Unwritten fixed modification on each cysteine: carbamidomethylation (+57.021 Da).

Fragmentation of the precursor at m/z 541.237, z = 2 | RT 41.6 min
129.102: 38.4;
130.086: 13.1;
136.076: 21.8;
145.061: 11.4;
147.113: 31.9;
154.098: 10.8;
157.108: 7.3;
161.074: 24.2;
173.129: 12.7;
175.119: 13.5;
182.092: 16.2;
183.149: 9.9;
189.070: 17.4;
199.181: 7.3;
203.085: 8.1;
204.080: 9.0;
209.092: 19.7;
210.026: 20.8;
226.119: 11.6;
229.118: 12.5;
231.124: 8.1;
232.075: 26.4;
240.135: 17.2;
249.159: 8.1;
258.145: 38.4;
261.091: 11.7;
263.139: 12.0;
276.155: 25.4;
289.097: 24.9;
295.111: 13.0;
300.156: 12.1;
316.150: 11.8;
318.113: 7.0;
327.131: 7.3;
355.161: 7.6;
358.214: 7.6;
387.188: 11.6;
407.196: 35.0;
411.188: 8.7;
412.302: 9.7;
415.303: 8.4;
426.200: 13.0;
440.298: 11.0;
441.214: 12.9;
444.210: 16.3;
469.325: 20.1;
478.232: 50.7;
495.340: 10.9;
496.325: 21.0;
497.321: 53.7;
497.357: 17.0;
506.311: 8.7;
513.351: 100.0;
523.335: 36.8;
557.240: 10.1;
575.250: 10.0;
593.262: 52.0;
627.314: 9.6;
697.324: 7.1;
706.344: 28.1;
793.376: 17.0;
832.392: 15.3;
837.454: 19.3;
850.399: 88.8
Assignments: y1 +K (147.11); y2 +E (276.16); y3 +M (407.20); y4 +A (478.23); y5 +D (593.26); y6 +L (706.34); y7 +S (793.38); y8 +G (850.40); b2 +[+43.0058]-GM (232.08); b3 +G (289.10); y1-H2O (129.10); y1-NH3 (130.09); y2-H2O (258.15); y5-H2O (575.25); y8-H2O (832.39); a2 (204.08); internal LDA (300.16); internal SLD (316.15); internal DAM (318.11); internal SLDA (387.19)
Plausible peptides:
- [+43.0058]-GMGSLDAMEK - 99%
Mods: carbamylation on the N-terminus
Molecular formula: C42H72N12O17S2
Calculated mass: 1080.4580 Da
Protein match: Inosine-5'-monophosphate dehydrogenase 1 (IMPDH1, P20839)
Protein positions: 413-422
Taxon: Homo sapiens
Observed mass: 1080.459 Da

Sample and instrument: The sample comes from Homo sapiens. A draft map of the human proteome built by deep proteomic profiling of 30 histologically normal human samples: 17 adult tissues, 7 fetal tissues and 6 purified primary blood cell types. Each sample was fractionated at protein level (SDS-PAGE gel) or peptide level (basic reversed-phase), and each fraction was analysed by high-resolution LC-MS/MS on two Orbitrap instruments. Protease used: trypsin. MS2 fragmentation method: HCD.